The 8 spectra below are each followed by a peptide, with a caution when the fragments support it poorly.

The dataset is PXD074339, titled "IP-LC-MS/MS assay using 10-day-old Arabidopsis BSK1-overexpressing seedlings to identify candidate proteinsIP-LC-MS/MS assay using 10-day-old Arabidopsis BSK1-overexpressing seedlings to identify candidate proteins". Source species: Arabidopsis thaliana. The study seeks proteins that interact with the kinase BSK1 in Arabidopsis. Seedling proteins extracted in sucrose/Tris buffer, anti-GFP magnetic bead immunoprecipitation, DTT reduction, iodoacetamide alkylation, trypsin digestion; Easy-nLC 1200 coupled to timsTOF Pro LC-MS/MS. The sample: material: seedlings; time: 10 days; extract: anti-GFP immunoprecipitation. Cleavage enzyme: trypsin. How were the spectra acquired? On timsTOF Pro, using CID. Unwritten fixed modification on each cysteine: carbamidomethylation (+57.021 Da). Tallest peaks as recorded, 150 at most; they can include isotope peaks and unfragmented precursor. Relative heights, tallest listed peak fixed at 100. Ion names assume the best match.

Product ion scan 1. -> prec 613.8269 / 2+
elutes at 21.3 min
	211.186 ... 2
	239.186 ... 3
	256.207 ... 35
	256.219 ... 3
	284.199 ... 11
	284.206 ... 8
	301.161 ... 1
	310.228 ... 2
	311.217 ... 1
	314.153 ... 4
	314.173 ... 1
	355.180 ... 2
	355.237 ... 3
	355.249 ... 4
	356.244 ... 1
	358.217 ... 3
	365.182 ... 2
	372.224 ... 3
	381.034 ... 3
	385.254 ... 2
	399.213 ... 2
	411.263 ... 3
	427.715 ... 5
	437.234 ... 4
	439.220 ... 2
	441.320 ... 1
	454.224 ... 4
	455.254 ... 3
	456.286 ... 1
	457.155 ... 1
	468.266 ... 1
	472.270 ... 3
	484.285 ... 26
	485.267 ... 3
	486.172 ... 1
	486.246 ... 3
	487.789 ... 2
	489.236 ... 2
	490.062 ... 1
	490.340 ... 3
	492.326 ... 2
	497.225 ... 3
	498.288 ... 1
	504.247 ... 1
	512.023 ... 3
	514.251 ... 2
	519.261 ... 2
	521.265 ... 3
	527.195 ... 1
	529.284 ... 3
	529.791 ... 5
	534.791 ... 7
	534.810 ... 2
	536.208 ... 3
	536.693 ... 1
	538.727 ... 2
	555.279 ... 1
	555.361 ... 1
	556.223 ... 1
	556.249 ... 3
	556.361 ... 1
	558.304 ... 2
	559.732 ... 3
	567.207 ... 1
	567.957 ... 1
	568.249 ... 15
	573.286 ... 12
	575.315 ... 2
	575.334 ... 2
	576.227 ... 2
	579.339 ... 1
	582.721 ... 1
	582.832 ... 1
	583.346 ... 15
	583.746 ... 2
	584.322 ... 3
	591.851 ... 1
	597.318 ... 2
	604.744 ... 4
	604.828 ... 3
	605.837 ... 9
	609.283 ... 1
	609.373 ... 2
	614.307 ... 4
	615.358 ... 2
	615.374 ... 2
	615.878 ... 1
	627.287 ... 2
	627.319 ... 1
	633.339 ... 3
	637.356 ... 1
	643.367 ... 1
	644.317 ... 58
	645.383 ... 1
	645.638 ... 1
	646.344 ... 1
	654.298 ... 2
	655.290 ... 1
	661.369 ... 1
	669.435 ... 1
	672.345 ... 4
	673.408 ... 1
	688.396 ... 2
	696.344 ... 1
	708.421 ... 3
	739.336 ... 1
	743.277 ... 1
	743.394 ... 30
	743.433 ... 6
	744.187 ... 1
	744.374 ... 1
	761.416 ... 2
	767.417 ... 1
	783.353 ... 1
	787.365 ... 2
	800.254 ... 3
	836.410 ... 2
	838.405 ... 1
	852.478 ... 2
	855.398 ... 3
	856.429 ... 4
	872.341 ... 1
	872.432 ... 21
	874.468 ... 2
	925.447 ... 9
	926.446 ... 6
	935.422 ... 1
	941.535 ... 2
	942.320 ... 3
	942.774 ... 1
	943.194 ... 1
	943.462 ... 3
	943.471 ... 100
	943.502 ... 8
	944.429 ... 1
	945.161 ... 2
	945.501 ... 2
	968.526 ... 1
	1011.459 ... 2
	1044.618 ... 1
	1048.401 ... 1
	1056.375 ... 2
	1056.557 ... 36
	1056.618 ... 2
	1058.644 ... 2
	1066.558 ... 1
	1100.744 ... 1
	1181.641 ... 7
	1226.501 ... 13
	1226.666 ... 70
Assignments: no ion series assigned
Rank 1: not identified

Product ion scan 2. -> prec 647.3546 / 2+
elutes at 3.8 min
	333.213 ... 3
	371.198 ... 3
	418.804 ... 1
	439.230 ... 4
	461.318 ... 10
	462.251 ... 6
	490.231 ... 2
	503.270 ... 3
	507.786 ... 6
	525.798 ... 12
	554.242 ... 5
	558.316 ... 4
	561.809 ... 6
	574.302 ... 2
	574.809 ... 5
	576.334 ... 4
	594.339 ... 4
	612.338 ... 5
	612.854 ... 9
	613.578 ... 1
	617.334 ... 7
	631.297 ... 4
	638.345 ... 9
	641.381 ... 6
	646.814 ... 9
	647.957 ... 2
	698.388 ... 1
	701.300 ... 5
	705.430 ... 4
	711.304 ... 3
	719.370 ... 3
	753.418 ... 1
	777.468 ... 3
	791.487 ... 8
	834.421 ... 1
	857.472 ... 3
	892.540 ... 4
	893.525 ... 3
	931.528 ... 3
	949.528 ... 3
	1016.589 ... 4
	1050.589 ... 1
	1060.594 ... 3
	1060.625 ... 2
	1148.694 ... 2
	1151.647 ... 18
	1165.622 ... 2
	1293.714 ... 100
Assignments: 333.213 = y3; 525.798 = y10 2+; 558.316 = y5-H2O; 574.302 = b12 2+; 576.334 = y5; 638.345 = p-H2O 2+; 931.528 = y9-H2O; 949.528 = y9; 1050.589 = y10
Rank 1: AATTGTSKDKVSK
Confidence: good
Precursor error: +0.8 ppm | Order taken from the database: A1-T3, G5-K8, D9-K10, V11-S12

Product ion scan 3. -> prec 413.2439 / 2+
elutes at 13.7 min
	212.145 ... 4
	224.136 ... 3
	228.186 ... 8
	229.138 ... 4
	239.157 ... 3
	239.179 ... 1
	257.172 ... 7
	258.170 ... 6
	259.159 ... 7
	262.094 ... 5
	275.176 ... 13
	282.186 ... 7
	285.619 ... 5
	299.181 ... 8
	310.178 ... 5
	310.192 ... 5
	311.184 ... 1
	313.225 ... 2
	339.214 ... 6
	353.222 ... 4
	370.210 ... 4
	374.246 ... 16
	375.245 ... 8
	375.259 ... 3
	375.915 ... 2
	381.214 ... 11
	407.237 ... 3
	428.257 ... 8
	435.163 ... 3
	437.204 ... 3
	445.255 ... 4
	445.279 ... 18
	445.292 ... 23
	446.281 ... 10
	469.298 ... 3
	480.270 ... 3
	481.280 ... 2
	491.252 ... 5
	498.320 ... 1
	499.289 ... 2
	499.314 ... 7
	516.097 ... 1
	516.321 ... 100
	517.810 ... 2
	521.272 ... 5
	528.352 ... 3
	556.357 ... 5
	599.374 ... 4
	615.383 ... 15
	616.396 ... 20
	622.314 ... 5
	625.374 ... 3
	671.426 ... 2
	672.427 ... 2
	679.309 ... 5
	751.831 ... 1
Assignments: no ion series assigned
Rank 1: none found

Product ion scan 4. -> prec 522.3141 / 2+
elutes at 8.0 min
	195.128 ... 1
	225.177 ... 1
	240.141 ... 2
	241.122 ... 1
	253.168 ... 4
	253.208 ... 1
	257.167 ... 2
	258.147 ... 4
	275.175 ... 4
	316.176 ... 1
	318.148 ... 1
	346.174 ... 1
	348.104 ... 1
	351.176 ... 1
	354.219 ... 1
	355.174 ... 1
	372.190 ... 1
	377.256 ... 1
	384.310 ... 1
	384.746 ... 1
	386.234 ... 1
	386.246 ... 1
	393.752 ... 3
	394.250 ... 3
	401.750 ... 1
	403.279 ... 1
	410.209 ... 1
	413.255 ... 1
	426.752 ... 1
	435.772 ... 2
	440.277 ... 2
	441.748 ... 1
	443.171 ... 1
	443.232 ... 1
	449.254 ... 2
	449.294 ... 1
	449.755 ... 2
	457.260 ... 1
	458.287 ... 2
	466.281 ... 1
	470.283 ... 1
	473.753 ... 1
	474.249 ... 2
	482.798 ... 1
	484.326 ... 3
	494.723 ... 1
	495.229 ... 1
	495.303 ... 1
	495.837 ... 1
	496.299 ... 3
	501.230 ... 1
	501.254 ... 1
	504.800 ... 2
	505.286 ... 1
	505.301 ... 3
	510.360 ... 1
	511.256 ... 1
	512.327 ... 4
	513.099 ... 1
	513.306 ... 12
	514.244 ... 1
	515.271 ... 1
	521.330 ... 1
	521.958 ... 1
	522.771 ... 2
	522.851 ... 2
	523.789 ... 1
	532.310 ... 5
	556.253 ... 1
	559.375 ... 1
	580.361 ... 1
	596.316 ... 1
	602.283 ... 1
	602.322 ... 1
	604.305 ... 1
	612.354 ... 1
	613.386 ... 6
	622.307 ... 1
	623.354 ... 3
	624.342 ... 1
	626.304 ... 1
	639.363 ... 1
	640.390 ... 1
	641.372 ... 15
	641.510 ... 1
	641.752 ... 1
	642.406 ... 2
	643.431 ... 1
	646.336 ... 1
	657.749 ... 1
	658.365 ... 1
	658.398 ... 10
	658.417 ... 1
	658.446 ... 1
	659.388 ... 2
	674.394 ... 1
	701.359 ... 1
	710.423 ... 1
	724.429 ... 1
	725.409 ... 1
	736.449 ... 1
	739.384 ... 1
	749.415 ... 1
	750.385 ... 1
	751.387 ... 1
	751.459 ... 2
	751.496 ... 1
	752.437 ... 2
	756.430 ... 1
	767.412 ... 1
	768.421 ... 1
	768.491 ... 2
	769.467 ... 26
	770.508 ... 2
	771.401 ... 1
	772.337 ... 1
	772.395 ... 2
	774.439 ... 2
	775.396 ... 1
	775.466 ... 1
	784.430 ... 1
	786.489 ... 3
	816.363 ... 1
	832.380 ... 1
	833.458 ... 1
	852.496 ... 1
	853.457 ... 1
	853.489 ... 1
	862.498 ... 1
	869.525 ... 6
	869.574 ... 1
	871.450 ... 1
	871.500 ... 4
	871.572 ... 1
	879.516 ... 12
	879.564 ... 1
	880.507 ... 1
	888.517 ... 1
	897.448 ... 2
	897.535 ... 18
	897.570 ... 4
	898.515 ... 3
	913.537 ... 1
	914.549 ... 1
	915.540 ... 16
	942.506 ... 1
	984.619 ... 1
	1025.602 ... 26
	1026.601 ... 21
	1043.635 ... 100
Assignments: 253.168 = b2-NH3; 258.147 = y2-NH3; 275.175 = y2; 386.246 = y3-NH3; 403.279 = y3; 457.260 = y7-NH3 2+; 495.303 = b4-NH3; 512.327 = b4; 532.310 = y4; 623.354 = b5-H2O; 624.342 = b5-NH3; 641.372 = b5; 751.459 = b6-H2O; 752.437 = b6-NH3; 756.430 = y6-H2O; 769.467 = b6; 774.439 = y6; 879.516 = b7-H2O; 880.507 = b7-NH3; 897.535 = b7; 913.537 = y7-NH3; 1043.635 = p
Rank 1: IRLEEKQK
Confidence: fair

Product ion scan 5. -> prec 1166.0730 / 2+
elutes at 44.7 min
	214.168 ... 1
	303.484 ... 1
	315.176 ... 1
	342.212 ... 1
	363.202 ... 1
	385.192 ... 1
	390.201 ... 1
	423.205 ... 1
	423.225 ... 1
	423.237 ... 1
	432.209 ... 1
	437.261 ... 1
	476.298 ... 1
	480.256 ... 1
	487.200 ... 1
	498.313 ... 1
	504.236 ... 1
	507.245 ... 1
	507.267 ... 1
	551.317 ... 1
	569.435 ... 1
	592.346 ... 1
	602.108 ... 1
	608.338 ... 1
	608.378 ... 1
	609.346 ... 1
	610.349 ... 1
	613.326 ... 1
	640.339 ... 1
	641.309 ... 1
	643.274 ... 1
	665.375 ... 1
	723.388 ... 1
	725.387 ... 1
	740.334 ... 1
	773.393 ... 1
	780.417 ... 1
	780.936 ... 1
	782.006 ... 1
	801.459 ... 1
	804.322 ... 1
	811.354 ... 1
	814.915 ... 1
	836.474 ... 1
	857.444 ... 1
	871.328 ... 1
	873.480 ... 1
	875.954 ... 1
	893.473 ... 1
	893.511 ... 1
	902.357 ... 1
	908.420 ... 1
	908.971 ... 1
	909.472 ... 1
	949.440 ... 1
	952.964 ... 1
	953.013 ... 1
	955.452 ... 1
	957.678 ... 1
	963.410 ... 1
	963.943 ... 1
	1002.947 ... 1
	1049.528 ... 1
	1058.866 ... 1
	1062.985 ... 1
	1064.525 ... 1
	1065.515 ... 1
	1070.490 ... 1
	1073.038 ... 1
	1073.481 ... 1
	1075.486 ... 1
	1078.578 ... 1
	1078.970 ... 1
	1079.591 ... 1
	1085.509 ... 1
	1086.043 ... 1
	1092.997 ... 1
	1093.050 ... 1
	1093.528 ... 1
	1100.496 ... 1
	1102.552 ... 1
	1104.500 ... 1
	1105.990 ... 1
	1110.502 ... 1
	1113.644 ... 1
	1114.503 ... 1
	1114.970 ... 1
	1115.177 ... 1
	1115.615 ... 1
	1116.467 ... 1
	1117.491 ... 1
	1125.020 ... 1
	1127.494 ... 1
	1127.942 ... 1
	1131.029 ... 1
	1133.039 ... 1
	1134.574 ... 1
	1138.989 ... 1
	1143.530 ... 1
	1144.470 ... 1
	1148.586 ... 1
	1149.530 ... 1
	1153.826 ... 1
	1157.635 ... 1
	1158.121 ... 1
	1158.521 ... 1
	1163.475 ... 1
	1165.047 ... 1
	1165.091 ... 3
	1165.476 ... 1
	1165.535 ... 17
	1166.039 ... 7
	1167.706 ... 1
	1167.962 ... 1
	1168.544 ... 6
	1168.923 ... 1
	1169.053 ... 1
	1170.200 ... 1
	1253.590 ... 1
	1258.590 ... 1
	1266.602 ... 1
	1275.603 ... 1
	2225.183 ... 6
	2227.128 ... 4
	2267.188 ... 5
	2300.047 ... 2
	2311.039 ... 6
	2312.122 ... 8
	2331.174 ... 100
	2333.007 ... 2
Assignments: no ion series assigned
Rank 1: unassigned

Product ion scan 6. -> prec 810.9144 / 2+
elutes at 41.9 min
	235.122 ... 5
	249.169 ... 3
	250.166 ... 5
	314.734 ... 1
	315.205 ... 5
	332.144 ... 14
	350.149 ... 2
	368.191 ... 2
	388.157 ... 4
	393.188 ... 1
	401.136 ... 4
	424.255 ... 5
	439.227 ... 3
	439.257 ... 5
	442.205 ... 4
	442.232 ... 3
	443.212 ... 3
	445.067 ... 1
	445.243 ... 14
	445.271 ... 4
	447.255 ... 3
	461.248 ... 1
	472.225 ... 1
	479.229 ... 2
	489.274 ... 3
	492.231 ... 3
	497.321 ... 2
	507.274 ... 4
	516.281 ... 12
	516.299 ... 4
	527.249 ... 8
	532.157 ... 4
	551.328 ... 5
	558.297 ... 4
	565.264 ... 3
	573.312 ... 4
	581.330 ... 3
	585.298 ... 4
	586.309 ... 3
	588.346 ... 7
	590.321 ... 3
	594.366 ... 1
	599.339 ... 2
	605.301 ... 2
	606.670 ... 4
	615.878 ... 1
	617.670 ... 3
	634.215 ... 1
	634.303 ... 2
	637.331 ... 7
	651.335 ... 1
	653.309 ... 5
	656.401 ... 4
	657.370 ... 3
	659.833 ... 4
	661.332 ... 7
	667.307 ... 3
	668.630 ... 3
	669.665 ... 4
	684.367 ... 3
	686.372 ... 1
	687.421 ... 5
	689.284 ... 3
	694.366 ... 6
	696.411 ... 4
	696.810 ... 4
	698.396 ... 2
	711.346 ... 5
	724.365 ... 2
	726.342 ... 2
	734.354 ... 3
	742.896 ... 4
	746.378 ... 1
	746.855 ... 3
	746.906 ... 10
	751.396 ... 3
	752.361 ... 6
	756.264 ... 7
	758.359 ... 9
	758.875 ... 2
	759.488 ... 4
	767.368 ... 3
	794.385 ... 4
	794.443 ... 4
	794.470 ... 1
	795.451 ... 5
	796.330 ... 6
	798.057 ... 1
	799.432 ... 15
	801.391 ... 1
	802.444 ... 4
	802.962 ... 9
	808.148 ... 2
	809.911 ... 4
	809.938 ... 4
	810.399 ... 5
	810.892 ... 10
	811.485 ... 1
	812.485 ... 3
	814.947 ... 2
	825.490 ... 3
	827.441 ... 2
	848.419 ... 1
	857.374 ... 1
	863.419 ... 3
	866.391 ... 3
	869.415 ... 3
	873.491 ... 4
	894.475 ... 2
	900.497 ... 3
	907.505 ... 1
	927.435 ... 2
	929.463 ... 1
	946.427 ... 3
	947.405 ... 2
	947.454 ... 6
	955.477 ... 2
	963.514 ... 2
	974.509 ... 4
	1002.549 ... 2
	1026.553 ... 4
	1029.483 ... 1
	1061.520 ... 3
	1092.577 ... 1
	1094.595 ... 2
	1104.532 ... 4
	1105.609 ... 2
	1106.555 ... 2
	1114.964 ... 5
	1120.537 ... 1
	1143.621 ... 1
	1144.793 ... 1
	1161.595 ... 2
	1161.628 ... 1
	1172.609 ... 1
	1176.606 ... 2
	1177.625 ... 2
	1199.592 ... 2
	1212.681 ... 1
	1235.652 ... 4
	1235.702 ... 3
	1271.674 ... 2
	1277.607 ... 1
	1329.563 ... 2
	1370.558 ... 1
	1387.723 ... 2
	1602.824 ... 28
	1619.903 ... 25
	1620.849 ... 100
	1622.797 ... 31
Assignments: no ion series assigned
Rank 1: no confident match

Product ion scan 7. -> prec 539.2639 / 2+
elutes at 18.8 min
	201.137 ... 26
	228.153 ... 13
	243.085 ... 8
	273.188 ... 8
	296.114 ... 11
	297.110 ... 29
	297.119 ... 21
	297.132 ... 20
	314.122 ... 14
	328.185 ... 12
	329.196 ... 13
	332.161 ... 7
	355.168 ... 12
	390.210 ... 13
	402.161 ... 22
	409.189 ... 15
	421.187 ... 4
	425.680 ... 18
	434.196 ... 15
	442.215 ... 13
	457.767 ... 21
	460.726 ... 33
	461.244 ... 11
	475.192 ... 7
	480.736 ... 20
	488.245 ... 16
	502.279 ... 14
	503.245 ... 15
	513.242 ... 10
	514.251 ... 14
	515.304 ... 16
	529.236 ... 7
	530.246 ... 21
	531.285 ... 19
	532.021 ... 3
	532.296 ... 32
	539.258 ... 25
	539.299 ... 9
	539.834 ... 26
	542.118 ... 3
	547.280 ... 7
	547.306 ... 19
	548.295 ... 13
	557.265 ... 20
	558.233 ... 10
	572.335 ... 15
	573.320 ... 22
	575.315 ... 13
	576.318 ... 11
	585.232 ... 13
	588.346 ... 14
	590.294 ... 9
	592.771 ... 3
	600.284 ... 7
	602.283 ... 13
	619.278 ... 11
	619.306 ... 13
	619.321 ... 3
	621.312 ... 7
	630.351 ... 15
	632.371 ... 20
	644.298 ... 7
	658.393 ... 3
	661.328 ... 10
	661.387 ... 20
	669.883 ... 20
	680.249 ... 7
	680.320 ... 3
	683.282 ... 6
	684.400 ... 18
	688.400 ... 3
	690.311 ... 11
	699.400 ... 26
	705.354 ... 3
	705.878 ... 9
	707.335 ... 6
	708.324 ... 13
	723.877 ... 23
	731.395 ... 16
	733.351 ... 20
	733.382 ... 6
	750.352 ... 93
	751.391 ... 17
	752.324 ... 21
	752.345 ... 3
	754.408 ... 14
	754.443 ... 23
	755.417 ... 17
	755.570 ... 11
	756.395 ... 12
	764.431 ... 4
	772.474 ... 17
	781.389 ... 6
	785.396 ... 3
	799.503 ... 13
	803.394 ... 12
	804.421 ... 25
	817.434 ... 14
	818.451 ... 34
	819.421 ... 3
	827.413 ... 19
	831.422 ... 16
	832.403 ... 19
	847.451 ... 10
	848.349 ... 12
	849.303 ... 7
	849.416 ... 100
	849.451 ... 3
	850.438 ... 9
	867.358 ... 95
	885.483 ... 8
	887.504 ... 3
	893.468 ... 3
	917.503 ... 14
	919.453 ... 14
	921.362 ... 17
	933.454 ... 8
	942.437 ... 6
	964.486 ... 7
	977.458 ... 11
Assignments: no ion series assigned
Rank 1: no reliable match

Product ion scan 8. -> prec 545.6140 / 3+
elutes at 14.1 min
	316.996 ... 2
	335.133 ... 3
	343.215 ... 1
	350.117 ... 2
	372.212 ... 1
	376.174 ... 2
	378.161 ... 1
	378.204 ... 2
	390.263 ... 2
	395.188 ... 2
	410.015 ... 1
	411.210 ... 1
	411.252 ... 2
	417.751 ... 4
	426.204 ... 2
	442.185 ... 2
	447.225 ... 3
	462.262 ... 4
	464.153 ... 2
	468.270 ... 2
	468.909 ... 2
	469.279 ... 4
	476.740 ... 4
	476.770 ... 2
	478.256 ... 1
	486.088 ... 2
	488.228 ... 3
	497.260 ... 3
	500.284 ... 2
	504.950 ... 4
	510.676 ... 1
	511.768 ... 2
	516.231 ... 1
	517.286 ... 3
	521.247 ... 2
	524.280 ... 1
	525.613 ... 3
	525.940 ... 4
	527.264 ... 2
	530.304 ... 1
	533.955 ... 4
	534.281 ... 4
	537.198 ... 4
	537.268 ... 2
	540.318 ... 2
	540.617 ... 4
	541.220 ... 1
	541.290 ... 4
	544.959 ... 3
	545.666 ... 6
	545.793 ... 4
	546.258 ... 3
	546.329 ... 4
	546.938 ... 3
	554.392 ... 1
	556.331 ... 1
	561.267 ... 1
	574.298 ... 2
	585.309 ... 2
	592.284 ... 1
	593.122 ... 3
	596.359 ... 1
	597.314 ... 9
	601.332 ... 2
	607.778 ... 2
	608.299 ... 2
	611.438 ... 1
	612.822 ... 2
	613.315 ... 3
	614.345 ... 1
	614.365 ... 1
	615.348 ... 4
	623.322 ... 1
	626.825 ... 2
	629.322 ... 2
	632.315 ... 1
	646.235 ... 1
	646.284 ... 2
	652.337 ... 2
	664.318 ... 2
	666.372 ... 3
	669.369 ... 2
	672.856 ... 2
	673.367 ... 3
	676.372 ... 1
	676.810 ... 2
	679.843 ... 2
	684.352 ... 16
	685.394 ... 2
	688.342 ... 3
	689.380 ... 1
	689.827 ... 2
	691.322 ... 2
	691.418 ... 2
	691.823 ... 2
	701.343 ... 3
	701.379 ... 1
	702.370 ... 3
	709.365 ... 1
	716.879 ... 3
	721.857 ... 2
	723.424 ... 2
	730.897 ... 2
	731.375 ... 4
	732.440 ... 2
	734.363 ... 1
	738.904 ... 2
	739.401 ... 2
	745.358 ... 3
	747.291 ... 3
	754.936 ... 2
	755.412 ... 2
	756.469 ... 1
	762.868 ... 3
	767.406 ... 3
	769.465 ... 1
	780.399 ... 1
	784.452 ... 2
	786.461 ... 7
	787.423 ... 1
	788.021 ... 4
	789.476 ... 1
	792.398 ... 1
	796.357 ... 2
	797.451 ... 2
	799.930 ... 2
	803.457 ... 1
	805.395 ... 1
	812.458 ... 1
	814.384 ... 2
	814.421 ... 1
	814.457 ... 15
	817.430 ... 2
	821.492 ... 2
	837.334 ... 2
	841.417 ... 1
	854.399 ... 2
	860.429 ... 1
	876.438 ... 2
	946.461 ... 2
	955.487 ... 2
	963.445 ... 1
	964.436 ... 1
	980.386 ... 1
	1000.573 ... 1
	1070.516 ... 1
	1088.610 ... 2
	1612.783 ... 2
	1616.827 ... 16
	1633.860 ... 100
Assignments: 411.210 = y7 2+; 411.252 = y3; 468.270 = y4; 597.314 = y5; 614.345 = b6; 623.322 = y11-H2O 2+; 673.367 = a7; 684.352 = y6; 701.379 = b7; 721.857 = b14-H2O 2+; 738.904 = y13 2+; 739.401 = y13 2+ M+1; 767.406 = y14 2+; 786.461 = a8; 814.457 = b8
Rank 1: TGGRLESLHSEGVHR
Confidence: fair